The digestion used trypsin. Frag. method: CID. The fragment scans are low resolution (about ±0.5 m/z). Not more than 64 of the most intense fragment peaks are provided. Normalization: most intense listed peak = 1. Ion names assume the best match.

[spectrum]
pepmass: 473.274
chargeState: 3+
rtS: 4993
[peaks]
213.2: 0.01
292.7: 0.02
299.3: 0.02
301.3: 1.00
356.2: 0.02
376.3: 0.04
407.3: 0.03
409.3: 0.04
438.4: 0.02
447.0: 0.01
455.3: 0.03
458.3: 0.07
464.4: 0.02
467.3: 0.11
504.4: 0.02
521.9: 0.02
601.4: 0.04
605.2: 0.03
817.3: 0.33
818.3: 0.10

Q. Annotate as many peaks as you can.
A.
376.3 → y1
601.4 → y3
301.3 → y3++
407.3 → y5++
605.2 → b3
817.3 → b5
409.3 → b5++
521.9 → b7++
467.3 → precursor-H2O+++
818.3 → b5 iso1

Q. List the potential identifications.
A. [+229.1629]-LFDPDPQK[+229.1629] (firm, 99%)

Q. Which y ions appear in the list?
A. y1, y3 and y5.

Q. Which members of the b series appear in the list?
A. b3, b5 and b7.